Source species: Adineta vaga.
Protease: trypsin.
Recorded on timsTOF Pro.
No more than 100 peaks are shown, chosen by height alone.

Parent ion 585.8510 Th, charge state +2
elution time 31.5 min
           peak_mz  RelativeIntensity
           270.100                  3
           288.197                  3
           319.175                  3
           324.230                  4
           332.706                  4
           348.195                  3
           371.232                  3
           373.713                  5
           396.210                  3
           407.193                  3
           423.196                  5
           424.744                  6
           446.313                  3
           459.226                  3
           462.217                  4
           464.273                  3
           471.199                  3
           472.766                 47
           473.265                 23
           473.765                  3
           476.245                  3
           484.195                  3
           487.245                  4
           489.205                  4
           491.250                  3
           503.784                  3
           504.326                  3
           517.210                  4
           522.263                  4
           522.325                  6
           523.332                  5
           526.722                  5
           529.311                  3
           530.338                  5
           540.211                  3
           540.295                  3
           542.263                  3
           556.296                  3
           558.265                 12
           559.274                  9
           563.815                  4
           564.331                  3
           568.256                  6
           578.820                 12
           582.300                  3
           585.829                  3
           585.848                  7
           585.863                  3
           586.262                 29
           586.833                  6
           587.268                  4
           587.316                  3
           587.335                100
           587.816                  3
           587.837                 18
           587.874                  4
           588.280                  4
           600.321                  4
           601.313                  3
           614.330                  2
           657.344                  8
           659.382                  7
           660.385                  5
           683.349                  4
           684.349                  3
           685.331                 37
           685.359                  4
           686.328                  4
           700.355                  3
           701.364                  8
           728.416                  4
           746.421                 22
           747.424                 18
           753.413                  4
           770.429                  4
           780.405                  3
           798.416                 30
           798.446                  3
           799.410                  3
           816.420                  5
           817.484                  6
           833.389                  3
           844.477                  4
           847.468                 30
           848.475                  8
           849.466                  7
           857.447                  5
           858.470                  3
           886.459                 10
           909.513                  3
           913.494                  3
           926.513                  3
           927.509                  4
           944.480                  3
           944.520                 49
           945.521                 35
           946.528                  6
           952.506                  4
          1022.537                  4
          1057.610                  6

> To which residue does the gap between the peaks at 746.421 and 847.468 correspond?
The match is threonine (T): gap 101.047, residue mass 101.048.

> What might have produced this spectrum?
ILPTSHYVLK
Est. probability: 98%
Other contenders: -

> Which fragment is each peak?
mz,ion
324.23,b3
373.71,y6++
423.20,PTSH internal
472.77,y8++
473.27,y8++ M+1
473.77,y8++ M+2
503.78,b9-H2O++
522.33,y4
529.31,y9++
585.85,p++
586.26,PTSHY internal
587.27,PTSHY internal M+1
659.38,y5
660.39,y5 M+1
685.33,PTSHYV internal
686.33,PTSHYV internal M+1
728.42,y6-H2O
746.42,y6
747.42,y6 M+1
847.47,y7
848.48,y7 M+1
926.51,y8-H2O
927.51,y8-NH3
944.52,y8
945.52,y8 M+1
946.53,y8 M+2
1057.61,y9